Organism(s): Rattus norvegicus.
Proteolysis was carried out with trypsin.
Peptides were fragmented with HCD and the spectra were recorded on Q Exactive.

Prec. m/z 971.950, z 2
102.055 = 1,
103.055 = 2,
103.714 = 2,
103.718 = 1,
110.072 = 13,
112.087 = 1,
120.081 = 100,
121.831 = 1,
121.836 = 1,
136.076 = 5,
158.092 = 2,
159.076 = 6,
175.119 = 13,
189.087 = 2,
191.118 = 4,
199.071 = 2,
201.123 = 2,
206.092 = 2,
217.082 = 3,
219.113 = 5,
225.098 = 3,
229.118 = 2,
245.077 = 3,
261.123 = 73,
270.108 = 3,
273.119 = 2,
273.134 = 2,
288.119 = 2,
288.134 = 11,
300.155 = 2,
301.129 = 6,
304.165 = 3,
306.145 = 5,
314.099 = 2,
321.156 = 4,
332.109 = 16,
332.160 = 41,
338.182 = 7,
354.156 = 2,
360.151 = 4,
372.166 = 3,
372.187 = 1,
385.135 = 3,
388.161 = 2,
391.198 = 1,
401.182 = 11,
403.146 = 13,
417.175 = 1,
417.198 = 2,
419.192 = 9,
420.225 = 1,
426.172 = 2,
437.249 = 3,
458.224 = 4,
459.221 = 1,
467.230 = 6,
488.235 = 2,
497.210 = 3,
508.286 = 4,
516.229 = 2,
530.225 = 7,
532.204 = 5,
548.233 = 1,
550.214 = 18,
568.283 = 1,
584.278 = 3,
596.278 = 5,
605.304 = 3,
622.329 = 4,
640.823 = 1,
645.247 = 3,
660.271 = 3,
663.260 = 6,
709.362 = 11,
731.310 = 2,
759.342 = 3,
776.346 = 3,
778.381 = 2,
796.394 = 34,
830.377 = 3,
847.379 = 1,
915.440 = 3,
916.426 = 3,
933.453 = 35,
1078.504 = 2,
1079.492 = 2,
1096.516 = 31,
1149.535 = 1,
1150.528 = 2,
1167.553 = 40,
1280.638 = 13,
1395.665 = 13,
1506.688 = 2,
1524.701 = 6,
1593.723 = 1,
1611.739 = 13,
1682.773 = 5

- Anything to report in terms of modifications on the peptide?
  Yes, as follows: acetylation on the N-terminus.

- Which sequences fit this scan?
    (ac)-AFASEDIAYHSSNAVYR (confidence 99%)

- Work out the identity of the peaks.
  120.08 [Imm-F], 261.12 [b2], 332.16 [b3], 1167.55 [y10], 933.45 [y8], 796.39 [y7], 1096.52 [y9], 332.11 [internal SED], 175.12 [y1], 1280.64 [y11], 1611.74 [y14], 110.07 [Imm-H], 403.15 [internal ASED], 1395.67 [y12], 288.13 [internal FAS-H2O], 709.36 [y6], 401.18 [b4-H2O], 419.19 [b4], 530.23 [b5-H2O], 338.18 [y2], 1524.70 [y13], 467.23 [y8²⁺], 663.26 [b6], 159.08 [internal AS], 301.13 [internal YH], 219.11 [internal FA], 306.15 [internal FAS], 136.08 [Imm-Y], 1682.77 [y15], 321.16 [y2-NH3], 508.29 [y4], 191.12 [internal FA-CO], 622.33 [y5], 360.15 [internal SSNA], 458.22 [y8-H2O²⁺], 245.08 [internal ED], 437.25 [y3], 776.35 [b7], 645.25 [b6-H2O], 916.43 [y8-NH3], 372.17 [internal AYH], 217.08 [internal SE], 304.17 [a3], 270.11 [internal ASE-H2O], 584.28 [y10²⁺], 605.30 [y5-NH3], 225.10 [internal HS], 229.12 [internal DI], 778.38 [y7-H2O], 1506.69 [y13-H2O], 314.10 [internal SED-H2O], 1150.53 [y10-NH3], 201.12 [internal DI-CO], 189.09 [internal SE-CO], 1079.49 [y9-NH3], 158.09 [y1-NH3], 1078.50 [y9-H2O], 273.13 [internal YH-CO], 273.12 [internal SNA], 300.16 [internal DIA], 388.16 [internal YHS], 199.07 [internal SE-H2O], 426.17 [internal HSSN], 288.12 [internal ASE], 112.09 [Imm-R-NH3], 1149.54 [y10-H2O], 1593.72 [y14-H2O], 548.23 [b5], 640.82 [y11²⁺], 391.20 [a4], 847.38 [b8], 420.23 [y3-NH3], 102.06 [Imm-E], 372.19 [internal SNAV]